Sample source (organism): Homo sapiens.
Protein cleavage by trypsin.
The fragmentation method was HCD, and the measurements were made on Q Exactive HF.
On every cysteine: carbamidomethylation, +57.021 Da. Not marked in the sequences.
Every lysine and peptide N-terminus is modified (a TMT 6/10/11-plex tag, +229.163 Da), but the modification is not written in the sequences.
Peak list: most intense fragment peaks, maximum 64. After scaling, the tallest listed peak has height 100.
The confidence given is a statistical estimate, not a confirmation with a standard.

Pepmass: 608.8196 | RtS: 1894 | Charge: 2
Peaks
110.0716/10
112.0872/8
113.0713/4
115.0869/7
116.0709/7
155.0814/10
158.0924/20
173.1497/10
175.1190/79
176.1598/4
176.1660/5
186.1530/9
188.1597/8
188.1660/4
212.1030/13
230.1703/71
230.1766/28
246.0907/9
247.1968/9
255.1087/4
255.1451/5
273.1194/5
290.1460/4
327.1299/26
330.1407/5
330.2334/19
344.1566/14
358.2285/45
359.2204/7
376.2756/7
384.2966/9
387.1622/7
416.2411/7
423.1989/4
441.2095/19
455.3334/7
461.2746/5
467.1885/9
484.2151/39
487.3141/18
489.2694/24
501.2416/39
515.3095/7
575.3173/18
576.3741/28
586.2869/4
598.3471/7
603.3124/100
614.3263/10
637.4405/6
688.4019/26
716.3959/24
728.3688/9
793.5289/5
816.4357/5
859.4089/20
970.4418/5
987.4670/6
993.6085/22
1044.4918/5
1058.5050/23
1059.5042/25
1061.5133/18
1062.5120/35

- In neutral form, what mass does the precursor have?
  The m/z less the proton mass (1.00728), all multiplied by 2, is 1215.625 Da.

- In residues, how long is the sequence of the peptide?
  Residue count: 9.

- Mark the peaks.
  112.0872 [Imm-R-NH3] | 155.0814 [internal-PG] | 158.0924 [y1-NH3] | 175.1190 [y1] | 212.1030 [internal-PGG] | 230.1703 [cleaved tag] | 246.0907 [internal-MN] | 273.1194 [y2-NH3] | 290.1460 [y2] | 327.1299 [internal-PGGD] | 330.1407 [y3-NH3] | 330.2334 [a1] | 358.2285 [b1] | 387.1622 [y4-NH3] | 461.2746 [a2] | 484.2151 [y5-NH3] | 489.2694 [b2] | 501.2416 [y5] | 575.3173 [a3] | 586.2869 [b3-NH3] | 603.3124 [b3] | 614.3263 [y6] | 688.4019 [a4] | 716.3959 [b4] | 728.3688 [y7] | 859.4089 [y8]

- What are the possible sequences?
  QMNIPGGDR
Certainty: near certain

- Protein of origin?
  Testin (TES, Q9UGI8), residues 205 to 213.

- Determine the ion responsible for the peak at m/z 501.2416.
  That's y5 at m/z 501.2416, in other words the last 5 residues (PGGDR), charge 1+.